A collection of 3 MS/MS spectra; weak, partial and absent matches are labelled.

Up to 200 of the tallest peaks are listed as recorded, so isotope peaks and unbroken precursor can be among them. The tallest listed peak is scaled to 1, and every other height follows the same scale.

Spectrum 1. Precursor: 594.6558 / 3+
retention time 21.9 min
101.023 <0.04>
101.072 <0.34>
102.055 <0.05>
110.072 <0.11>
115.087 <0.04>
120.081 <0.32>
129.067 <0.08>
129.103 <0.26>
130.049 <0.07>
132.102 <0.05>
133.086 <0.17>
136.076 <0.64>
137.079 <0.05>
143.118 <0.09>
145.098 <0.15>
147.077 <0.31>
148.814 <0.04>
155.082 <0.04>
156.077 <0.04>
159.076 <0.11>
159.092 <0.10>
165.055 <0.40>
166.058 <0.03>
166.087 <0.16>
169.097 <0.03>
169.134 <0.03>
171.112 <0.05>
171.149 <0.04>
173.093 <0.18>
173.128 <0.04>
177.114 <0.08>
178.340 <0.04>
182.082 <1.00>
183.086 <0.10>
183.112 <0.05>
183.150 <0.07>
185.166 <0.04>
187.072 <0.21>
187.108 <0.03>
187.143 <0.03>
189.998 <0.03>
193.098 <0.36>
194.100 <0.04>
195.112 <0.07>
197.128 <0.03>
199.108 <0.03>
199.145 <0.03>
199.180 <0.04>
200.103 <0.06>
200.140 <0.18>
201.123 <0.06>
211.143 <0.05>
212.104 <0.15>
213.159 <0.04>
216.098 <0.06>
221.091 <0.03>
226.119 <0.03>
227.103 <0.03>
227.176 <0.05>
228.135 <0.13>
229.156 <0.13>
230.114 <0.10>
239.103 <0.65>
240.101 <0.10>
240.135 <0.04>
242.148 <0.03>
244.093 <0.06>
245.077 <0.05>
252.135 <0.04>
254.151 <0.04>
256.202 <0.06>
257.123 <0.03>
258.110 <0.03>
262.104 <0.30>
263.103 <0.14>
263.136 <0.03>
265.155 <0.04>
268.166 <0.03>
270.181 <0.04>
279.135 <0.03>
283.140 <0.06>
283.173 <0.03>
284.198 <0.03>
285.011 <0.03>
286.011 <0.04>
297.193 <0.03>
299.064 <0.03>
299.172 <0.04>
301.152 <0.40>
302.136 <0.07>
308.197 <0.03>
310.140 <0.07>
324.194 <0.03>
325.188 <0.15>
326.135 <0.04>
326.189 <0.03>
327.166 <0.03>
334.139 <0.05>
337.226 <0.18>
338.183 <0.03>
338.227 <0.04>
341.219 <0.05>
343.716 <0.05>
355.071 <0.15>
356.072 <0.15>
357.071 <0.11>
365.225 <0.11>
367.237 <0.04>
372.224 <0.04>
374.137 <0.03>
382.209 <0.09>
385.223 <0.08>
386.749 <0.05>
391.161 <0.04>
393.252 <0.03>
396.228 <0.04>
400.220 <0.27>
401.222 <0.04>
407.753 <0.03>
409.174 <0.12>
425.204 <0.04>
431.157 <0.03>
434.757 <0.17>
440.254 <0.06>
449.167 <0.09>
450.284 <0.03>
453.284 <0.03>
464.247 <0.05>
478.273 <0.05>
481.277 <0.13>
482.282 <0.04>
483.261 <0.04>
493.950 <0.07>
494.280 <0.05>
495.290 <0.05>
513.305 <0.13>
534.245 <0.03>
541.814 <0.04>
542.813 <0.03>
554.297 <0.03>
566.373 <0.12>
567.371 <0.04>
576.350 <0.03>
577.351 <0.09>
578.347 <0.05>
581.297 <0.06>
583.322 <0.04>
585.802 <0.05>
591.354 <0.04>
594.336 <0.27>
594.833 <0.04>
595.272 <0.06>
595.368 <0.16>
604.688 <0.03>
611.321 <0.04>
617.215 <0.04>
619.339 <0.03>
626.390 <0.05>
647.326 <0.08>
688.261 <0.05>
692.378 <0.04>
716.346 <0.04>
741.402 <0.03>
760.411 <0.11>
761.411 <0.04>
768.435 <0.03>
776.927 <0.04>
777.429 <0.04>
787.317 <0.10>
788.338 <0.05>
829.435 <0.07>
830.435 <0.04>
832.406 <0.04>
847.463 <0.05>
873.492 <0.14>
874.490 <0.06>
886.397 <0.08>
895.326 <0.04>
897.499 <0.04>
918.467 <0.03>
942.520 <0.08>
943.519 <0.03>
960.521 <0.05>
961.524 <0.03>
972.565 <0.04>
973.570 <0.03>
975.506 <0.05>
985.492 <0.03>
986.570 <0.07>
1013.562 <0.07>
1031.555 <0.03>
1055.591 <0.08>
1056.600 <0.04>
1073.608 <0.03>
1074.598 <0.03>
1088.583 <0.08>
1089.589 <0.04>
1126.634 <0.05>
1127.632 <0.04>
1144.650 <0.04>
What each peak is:
182.082: y1
239.103: y2
310.140: y3
173.093: b2
301.152: b3
400.220: b4
513.305: b5
626.390: b6
1144.650: b11
221.091: y2-18
155.082: b2-18
283.140: b3-18
382.209: b4-18
495.290: b5-18
972.565: b9-18
1126.634: b11-18
145.098: a2
372.224: a4
216.098: int(SAG)
299.172: int(AQV)
341.219: int(QVI)
396.228: int(PGQI)
483.261: int(PGQIS)
554.297: int(PGQISA)
101.072: Imm-Q
110.072: Imm-H
136.076: Imm-Y
137.079: Imm-Y+i
183.086: y1+i
401.222: b4+i
973.570: b9-18+i
1127.632: b11-18+i
Peptide call: TAQVIILNHPGQISAGY (confident, 99%)

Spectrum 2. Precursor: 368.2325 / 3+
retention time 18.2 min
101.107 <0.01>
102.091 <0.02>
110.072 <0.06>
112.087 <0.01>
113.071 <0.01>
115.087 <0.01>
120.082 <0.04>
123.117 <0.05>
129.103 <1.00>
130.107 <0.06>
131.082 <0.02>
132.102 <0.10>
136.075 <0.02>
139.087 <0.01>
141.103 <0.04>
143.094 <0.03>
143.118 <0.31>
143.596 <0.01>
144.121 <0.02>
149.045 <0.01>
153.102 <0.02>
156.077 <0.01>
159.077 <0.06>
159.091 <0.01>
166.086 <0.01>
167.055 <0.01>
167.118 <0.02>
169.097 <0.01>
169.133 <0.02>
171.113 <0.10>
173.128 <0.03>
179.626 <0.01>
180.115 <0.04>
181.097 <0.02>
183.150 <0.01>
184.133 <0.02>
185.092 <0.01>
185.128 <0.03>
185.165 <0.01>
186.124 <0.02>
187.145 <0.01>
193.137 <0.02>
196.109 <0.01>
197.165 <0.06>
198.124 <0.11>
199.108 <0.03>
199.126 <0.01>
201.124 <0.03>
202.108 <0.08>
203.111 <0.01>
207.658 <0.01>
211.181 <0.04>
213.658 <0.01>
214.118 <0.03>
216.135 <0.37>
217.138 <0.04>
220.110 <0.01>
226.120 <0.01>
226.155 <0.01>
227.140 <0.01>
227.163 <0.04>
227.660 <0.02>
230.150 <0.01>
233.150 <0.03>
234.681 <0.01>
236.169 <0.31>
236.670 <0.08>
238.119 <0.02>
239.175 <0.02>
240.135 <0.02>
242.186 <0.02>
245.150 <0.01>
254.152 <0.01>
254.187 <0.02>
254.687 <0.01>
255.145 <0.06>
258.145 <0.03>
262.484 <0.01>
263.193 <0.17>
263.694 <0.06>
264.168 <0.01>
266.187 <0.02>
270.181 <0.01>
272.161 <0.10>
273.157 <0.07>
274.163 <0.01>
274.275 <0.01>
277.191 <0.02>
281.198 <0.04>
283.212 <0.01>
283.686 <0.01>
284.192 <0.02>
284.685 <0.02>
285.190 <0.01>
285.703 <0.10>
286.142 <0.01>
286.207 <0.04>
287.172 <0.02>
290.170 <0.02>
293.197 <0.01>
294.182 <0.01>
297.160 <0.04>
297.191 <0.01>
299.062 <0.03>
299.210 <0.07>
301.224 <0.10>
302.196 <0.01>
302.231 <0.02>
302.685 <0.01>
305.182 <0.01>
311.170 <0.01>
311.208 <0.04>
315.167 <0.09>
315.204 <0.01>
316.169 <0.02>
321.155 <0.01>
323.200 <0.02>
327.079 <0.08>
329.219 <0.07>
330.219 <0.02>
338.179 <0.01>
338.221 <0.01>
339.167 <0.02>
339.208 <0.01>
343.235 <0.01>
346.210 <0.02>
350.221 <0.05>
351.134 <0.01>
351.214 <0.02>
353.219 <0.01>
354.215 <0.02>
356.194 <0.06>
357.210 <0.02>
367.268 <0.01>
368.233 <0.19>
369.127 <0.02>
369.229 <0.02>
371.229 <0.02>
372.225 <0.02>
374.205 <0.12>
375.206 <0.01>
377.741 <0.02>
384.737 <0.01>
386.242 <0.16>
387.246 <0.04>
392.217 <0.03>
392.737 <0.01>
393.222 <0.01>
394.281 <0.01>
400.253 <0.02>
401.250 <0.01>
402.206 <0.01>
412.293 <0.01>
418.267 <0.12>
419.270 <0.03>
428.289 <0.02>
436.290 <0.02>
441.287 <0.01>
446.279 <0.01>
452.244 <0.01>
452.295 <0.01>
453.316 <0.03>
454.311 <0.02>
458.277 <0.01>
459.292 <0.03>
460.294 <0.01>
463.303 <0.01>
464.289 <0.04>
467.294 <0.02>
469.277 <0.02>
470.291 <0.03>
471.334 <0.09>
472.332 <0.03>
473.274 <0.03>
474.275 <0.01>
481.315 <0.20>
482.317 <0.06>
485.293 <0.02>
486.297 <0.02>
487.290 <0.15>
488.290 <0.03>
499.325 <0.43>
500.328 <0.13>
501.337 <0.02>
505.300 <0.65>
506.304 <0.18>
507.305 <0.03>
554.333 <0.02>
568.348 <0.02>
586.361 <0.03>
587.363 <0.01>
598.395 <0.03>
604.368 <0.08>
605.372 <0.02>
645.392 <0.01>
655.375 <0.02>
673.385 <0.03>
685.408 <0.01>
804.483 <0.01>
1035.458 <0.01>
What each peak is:
132.102: y1
233.150: y2
290.170: y3
418.267: y4
505.300: y5
604.368: y6
302.685: y6^2
804.483: y8
171.113: b2
299.210: b3
386.242: b4
499.325: b5
598.395: b6
272.161: y3-18
400.253: y4-18
201.124: y4-17^2
487.290: y5-18
586.361: y6-18
350.221: y7-18^2
458.277: y9-17^2
153.102: b2-18
281.198: b3-18
141.103: b3-18^2
481.315: b5-18
143.118: a2
471.334: a5
368.233: precursor^3
255.145: int(SKG-18)
273.157: int(SKG)
287.172: int(KGT)
297.191: int(VSK-18)
311.208: int(LKS-18)
315.204: int(VSK)
329.219: int(LKS)
372.225: int(VSKG)
374.205: int(SKGT)
428.289: int(KSLV)
101.107: Imm-K
144.121: a2+i
274.163: int(SKG)+i
330.219: int(LKS)+i
375.206: int(SKGT)+i
387.246: b4+i
419.270: y4+i
482.317: b5-18+i
488.290: y5-18+i
500.328: b5+i
501.337: b5+2i
506.304: y5+i
507.305: y5+2i
587.363: y6-18+i
605.372: y6+i
Peptide call: GLKSLVSKGTL (possible, 50%); GIKSLVSKGTL (possible, 50%)

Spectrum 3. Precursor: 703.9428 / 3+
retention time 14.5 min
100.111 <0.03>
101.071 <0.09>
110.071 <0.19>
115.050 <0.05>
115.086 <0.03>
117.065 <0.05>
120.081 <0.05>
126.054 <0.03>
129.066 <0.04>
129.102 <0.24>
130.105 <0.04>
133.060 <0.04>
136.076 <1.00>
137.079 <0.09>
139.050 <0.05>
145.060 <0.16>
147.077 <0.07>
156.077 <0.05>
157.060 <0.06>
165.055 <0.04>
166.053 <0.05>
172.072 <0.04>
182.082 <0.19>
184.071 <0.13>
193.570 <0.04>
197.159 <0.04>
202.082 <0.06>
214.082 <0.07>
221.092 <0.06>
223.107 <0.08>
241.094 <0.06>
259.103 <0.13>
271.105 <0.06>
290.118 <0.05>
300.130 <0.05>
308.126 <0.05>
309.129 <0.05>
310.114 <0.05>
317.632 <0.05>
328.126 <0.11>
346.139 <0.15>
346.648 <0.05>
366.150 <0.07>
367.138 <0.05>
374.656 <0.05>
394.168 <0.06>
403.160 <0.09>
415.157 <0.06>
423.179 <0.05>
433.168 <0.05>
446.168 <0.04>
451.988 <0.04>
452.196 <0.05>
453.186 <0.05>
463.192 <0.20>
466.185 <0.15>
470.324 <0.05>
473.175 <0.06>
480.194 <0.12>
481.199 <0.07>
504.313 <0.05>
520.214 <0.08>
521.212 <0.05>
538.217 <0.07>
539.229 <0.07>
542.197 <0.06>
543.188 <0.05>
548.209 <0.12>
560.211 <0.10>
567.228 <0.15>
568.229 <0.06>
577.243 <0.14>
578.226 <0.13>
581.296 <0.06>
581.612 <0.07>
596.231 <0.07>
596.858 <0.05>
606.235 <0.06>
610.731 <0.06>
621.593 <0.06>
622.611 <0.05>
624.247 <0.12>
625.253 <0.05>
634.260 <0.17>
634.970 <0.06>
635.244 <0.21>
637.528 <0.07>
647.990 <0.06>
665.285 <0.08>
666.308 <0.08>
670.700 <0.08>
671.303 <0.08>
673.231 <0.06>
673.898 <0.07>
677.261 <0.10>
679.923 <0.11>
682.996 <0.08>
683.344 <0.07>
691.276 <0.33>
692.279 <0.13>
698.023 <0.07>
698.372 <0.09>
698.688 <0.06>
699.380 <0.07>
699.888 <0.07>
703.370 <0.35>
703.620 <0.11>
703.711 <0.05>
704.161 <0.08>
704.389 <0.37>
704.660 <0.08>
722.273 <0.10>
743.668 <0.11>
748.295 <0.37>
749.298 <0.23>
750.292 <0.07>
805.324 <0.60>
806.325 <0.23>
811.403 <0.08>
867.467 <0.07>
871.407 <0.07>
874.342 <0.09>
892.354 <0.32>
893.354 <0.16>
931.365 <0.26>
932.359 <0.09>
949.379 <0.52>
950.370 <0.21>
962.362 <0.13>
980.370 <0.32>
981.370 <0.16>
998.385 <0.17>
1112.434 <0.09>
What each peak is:
182.082: y1
463.192: y4
520.214: y5
577.243: y6
634.260: y7
317.632: y7^2
691.276: y8
748.295: y9
374.656: y9^2
805.324: y10
403.160: y10^2
892.354: y11
949.379: y12
1112.434: y13
145.060: b2
202.082: b3
259.103: b4
346.139: b5
433.168: b6
596.231: b7
998.385: b13
308.126: y3-18
874.342: y11-18
931.365: y12-18
466.185: y12-18^2
184.071: b3-18
241.094: b4-18
328.126: b5-18
415.157: b6-18
578.226: b7-18
635.244: b8-18
722.273: b9-18
980.370: b13-18
117.065: a2
115.050: int(GG)
172.072: int(GGG)
221.092: int(YG)
309.129: int(GGGH)
110.071: Imm-H
136.076: Imm-Y
137.079: Imm-Y+i
692.279: y8+i
749.298: y9+i
806.325: y10+i
893.354: y11+i
981.370: b13-18+i
Peptide call: GSGGSSYGSGGGSYGSGGGGGGHGSY (confident, 99%)

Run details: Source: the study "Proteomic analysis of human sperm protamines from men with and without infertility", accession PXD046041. The sample originates from Homo sapiens. The study assesses protamine isoforms and post-translational modifications in human sperm to find how they differ in infertile men with reduced sperm motility or low sperm count. Sperm from fertile normozoospermic men, infertile asthenozoospermic men and infertile oligoasthenoteratozoospermic men were analysed by top-down and bottom-up LC-MS. These bottom-up runs digest gel-isolated protamine bands with trypsin, chymotrypsin or elastase. Digestion was done with chymotrypsin. Which instrument? Orbitrap Fusion Lumos.